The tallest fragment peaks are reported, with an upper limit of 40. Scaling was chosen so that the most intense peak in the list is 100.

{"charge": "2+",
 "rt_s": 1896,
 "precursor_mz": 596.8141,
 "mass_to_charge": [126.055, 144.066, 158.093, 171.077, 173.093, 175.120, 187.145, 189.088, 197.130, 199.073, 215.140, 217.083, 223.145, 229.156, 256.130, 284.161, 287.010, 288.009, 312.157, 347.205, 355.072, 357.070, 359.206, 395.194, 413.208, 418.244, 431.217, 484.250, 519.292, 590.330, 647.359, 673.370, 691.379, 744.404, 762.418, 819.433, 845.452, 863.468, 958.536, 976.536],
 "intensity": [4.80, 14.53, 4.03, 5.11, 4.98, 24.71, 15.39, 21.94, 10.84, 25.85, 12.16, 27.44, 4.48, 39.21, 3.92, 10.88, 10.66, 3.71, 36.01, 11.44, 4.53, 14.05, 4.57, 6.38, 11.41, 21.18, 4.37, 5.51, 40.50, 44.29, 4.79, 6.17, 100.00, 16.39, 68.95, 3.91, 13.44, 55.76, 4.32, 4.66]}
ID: DTLTATATATAR 99%
Molecular formula: C48H85N15O20; Monoisotopic mass: 1191.6095 Da; Error: +3.4 ppm; Bonds covered: 9 of 11; Species: Homo sapiens; Measured neutral mass: 1191.614 Da
Explained peaks: 158.093 y1-NH3; 173.093 internal TA; 175.120 y1; 187.145 internal TL-CO; 189.088 a2; 197.130 internal TL-H2O; 199.073 b2-H2O; 215.140 internal TL; 217.083 b2; 312.157 b3-H2O; 347.205 y3; 413.208 b4-H2O; 418.244 y4; 431.217 b4; 519.292 y5; 590.330 y6; 673.370 y7-H2O; 691.379 y7; 744.404 y8-H2O; 762.418 y8; 845.452 y9-H2O; 863.468 y9; 958.536 y10-H2O

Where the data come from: In terms of species, the sample is from Homo sapiens. Acquired with HCD fragmentation.